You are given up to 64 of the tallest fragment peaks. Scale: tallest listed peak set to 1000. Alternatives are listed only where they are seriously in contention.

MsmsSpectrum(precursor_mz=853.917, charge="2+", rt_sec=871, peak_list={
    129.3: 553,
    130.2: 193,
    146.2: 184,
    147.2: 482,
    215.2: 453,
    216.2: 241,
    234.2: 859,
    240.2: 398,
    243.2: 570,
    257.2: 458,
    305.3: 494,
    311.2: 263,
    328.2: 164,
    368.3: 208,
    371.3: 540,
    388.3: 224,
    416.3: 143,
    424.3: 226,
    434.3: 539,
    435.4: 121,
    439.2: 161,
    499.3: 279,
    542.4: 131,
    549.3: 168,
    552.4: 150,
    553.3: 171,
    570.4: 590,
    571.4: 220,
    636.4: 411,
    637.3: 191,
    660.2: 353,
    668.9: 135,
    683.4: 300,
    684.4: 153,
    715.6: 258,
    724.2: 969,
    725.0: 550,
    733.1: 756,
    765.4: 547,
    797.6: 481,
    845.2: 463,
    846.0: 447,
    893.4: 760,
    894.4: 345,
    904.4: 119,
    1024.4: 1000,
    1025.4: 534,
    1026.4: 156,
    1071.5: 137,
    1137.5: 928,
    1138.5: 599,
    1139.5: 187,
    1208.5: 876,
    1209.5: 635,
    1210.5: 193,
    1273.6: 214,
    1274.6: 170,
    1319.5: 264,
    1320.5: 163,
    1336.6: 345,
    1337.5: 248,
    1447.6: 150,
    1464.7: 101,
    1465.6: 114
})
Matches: {"LEQQALMKESDEASK": "99%"}
Monoisotopic mass: 1705.8193 Da | Share of listed intensity explained: 72% | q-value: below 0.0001 | Measured neutral mass: 1705.819 Da | Order taken from the database: none
What each peak is:
y1-H2O 129.3
y1 147.2
a2 215.2
y2 234.2
b2 243.2
y3 305.3
b3 371.3
y4-H2O 416.3
y4 434.3
y4 M+1 435.4
b4 499.3
a5 542.4
y5 549.3
b5-H2O 552.4
b5-NH3 553.3
b5 570.4
b5 M+1 571.4
y6 636.4
y6 M+1 637.3
y12^2 668.9
b6 683.4
b6 M+1 684.4
y13^2 733.1
y7 765.4
y14^2 797.6
prec-H2O^2 845.2
y8 893.4
y8 M+1 894.4
y9 1024.4
y9 M+1 1025.4
b9 1071.5
y10 1137.5
y10 M+1 1138.5
y11 1208.5
y11 M+1 1209.5
b11 1273.6
b11 M+1 1274.6
y12 1336.6
y12 M+1 1337.5
y13 1464.7
y13 M+1 1465.6

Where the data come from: Enzyme: trypsin. Spectra were acquired by HCD fragmentation; the instrument was Orbitrap Fusion. The fragment scans are low resolution (about ±0.5 m/z).